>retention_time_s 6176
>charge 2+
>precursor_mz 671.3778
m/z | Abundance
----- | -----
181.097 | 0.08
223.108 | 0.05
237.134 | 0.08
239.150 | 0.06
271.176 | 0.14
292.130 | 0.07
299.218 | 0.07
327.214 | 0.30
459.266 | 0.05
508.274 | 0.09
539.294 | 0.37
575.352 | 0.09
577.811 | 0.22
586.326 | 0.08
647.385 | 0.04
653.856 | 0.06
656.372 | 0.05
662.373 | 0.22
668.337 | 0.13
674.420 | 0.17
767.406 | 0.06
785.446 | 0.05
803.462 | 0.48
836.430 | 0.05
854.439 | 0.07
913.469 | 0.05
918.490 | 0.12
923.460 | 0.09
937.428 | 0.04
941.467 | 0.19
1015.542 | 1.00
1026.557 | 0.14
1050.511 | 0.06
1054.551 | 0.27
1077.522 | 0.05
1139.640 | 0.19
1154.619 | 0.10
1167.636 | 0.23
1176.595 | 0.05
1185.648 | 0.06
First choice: AVRPDEVSSILR
Assignment confidence: firm, 99%
Modifications: none; Calculated mass: 1340.7412 Da; Mass error: -0.1 ppm; Bonds covered: 10 of 11; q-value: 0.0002; Protein: ATP synthase subunit alpha (atpA, Q8KAW8); Residues: 4-15; Organism: Chlorobaculum tepidum; Precursor neutral mass: 1340.741 Da; Cleavage: one end was not made by the enzyme; Stretches of unproven order: A1-V2
Peak identities:
- y5, 575.352
- y6, 674.420
- y7, 803.462
- y8, 918.490
- y9, 1015.542
- y9^2, 508.274
- y10^2, 586.326
- b3, 327.214
- b5, 539.294
- b6, 668.337
- b7, 767.406
- b8, 854.439
- b9, 941.467
- b10, 1054.551
- b11, 1167.636
- y2-NH3, 271.176
- y7-H2O, 785.446
- y10-NH3, 1154.619
- y10-NH3^2, 577.811
- b8-H2O, 836.430
- b9-H2O, 923.460
- a3, 299.218
- a9, 913.469
- a10, 1026.557
- a11, 1139.640
- p-H2O^2, 662.373

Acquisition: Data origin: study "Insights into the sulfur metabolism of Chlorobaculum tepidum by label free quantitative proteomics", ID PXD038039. The sample derives from Chlorobaculum tepidum TLS. Experimental condition: material: whole cell lysate; time: 20 hours post incubation. The proteins were cleaved with trypsin. Peptide fragmentation: HCD.